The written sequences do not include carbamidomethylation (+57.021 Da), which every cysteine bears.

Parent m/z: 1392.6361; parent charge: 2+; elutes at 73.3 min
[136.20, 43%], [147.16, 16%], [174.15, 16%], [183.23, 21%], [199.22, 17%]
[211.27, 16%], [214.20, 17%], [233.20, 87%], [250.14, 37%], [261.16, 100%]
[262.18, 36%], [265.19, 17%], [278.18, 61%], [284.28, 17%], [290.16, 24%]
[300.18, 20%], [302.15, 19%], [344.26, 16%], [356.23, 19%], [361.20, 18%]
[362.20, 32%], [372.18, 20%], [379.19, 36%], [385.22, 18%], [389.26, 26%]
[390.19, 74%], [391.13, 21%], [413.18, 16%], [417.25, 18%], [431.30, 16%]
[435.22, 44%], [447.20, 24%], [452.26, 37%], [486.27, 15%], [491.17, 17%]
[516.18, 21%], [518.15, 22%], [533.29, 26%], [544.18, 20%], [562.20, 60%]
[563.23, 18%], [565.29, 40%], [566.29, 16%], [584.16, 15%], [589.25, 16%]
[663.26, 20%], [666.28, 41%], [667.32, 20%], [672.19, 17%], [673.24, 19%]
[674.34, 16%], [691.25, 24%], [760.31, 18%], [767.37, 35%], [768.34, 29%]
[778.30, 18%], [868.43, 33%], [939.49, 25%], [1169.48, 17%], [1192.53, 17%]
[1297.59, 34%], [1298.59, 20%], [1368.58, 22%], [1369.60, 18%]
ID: NYTPYEGDESFLAGATEATTTLW[Trp->Kynurenin]DK - 90%
Monoisotopic mass: 2783.2450 Da | Precursor mass error: +4.5 ppm | Intensity explained: 47% | Cleavages seen: 14 of 24 | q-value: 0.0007 | From protein: Formate acetyltransferase 1 (pflB, P09373) | Protein's organism: Escherichia coli | Precursor neutral mass: 2783.258 Da | Residues whose order the peaks leave open: N1-Y2, P4-E6, G7-L12, G14-A15, T16-E17
Matched peaks:
[136.20, 43%] "immonium Y", [147.16, 16%] "y1", [174.15, 16%] "?", [183.23, 21%] "?", [199.22, 17%] "?"
[211.27, 16%] "?", [214.20, 17%] "?", [233.20, 87%] "?", [250.14, 37%] "a2", [261.16, 100%] "b2-NH3"
[262.18, 36%] "y2", [265.19, 17%] "?", [278.18, 61%] "b2", [284.28, 17%] "?", [290.16, 24%] "?"
[300.18, 20%] "?", [302.15, 19%] "?", [344.26, 16%] "?", [356.23, 19%] "?", [361.20, 18%] "b3-H2O"
[362.20, 32%] "b3-NH3", [372.18, 20%] "?", [379.19, 36%] "b3", [385.22, 18%] "?", [389.26, 26%] "?"
[390.19, 74%] "?", [391.13, 21%] "?", [413.18, 16%] "?", [417.25, 18%] "?", [431.30, 16%] "?"
[435.22, 44%] "y3-NH3", [447.20, 24%] "?", [452.26, 37%] "y3", [486.27, 15%] "?", [491.17, 17%] "?"
[516.18, 21%] "?", [518.15, 22%] "?", [533.29, 26%] "?", [544.18, 20%] "?", [562.20, 60%] "?"
[563.23, 18%] "?", [565.29, 40%] "y4", [566.29, 16%] "y4 isotope", [584.16, 15%] "?", [589.25, 16%] "?"
[663.26, 20%] "?", [666.28, 41%] "y5", [667.32, 20%] "y5 isotope", [672.19, 17%] "?", [673.24, 19%] "?"
[674.34, 16%] "?", [691.25, 24%] "?", [760.31, 18%] "?", [767.37, 35%] "y6", [768.34, 29%] "b6"
[778.30, 18%] "?", [868.43, 33%] "y7", [939.49, 25%] "y8", [1169.48, 17%] "y10", [1192.53, 17%] "?"
[1297.59, 34%] "y12", [1298.59, 20%] "y12 isotope", [1368.58, 22%] "y13", [1369.60, 18%] "y13 isotope"

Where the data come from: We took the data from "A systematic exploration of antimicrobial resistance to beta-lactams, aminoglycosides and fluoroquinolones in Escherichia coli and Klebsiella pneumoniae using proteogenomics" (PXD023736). Sample organism: Escherichia coli. Overnight Mueller-Hinton II broth cultures pelleted; lysis in deoxycholate buffer with heat and sonication, reduction, alkylation, acetone precipitation, trypsin digestion; nano-LC C18 90-min gradient, Orbitrap Fusion Lumos DDA, HCD with ion trap MS/MS. Recorded for this sample: material: cell pellet; medium: Mueller-Hinton II broth; time: overnight culture. Digestion was done with trypsin. Spectra were acquired by HCD fragmentation; the instrument was Orbitrap Fusion Lumos. The fragment scans are low resolution (about ±0.5 m/z).